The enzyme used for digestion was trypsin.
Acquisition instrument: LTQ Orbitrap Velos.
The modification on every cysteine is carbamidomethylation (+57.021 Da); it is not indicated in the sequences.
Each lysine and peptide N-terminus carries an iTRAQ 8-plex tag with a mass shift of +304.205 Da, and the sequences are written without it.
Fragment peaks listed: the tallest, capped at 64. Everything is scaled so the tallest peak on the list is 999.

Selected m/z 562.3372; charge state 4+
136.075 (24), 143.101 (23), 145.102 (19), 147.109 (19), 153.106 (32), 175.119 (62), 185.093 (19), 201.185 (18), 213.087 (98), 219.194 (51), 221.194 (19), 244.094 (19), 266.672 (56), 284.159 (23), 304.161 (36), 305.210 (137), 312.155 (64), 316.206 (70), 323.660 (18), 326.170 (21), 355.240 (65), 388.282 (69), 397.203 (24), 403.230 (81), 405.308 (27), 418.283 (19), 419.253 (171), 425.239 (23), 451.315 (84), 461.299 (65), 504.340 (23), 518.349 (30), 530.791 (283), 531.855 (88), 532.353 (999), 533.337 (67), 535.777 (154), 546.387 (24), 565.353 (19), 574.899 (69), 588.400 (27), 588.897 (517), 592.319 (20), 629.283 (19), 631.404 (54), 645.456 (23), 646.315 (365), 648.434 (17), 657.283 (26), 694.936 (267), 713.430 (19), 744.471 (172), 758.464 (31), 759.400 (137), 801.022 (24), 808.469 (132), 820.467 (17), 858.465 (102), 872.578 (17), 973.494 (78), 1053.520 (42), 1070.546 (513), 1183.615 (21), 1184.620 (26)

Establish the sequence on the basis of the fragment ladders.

A neutral mass of 2245.320 Da follows from the precursor at m/z 562.3372 with charge 4+.

y-ion ladder, read starting at the C-terminus, from H2O plus a proton (19.018):
y1 175.119: +156.101 = R
y2 304.161: +129.042 = E
y3 403.230: +99.069 = V
y5 646.315: +243.085 = a gap (could be D + Q, or E + N, or G + W, in either order)
y6 759.400: +113.085 = L/I
y7 858.465: +99.065 = V
y8 973.494: +115.029 = D
y9 1070.546: +97.052 = P
y10 1183.615: +113.069 = L/I
End of the y ladder to MH+: 1062.71 = an unassigned stretch

b series, N-terminal end first, starting from the mass of a proton (1.007):
b1 419.253: +418.246 = N with the terminal +304.21
b3 631.404: +212.151 = a gap (could be L/I + V, in either order)

Joining the ladders at b 631.404 and y 1183.615: 432.32 = K(+304.21)

The steps fix N<212.151>KLPDVL<243.085>VER, where a mass stands for residues that they leave open. L = Leu or Ile.

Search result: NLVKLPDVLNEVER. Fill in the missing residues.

212.151 Da is LV, whose residues add up to 212.152.
243.085 Da is NE, whose residues add up to 243.086.
Whole peptide: calculated 2245.326 Da, measured 2245.320.

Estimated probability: 99%
Peak annotations: 175.119 [y1] | 185.093 [int(PD-28)] | 213.087 [int(PD)] | 244.094 [int(NE)] | 304.161 [y2] | 305.210 [intact tag] | 312.155 [int(PDV)] | 323.660 [y5^2] | 326.170 [int(LPD)] | 403.230 [y3] | 419.253 [b1] | 425.239 [int(LPDV)] | 504.340 [a2] | 532.353 [b4^2] | 535.777 [y9^2] | 546.387 [int(KL)] | 588.897 [b5^2] | 592.319 [y10^2] | 629.283 [y5-17] | 631.404 [b3] | 645.456 [int(LVK)] | 646.315 [y5] | 694.936 [b7^2] | 744.471 [b8^2] | 759.400 [y6] | 801.022 [b9^2] | 808.469 [y11^2] | 858.465 [y7] | 973.494 [y8] | 1053.520 [y9-17] | 1070.546 [y9] | 1183.615 [y10] | 1184.620 [y10 M+1]